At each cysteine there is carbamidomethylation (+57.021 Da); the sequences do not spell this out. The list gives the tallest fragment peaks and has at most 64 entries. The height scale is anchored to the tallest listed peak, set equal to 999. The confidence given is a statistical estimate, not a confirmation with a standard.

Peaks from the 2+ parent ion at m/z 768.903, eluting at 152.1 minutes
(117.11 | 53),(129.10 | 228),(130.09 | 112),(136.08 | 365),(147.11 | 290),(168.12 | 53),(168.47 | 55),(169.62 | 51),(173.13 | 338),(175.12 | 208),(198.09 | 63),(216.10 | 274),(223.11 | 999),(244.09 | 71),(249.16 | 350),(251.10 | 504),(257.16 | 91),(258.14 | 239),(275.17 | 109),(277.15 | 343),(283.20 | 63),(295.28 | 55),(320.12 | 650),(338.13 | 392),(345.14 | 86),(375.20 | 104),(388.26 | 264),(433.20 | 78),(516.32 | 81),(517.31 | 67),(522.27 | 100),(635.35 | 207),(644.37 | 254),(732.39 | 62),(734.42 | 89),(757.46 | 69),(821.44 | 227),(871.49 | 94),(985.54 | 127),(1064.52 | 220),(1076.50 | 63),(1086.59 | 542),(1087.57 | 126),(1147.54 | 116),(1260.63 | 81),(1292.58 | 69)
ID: SYSITNNIQQIQK - confident
PTMs: none
Formula: C66H109N19O23
Theoretical neutral mass: 1535.7944 Da
Bond coverage: 11 of 12
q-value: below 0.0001
Precursor neutral mass: 1535.791 Da
Order not shown by the fragments: S1-Y2
Fragment assignments:
| m/z | ion |
|---|---|
| 147.11 | y1 |
| 275.17 | y2 |
| 388.26 | y3 |
| 516.32 | y4 |
| 644.37 | y5 |
| 757.46 | y6 |
| 871.49 | y7 |
| 985.54 | y8 |
| 1086.59 | y9 |
| 251.10 | b2 |
| 338.13 | b3 |
| 129.10 | y1-H2O |
| 130.09 | y1-NH3 |
| 257.16 | y2-H2O |
| 258.14 | y2-NH3 |
| 320.12 | b3-H2O |
| 433.20 | b4-H2O |
| 223.11 | a2 |
| 136.08 | Y immonium |
Likely interfering peptide: TNEENESVLFAER, 2+, precursor 769.36. Ions: y1 175.12, b2 216.10, b3 345.14, y3 375.20, y4 522.27, y5 635.35, y6 734.42

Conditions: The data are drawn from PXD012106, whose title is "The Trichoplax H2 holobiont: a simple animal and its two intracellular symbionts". The sample was sourced from Trichoplax sp. H2. Conditions of this sample: material: whole animals. Enzyme used for proteolysis: trypsin. Run on Q Exactive, fragmented with HCD.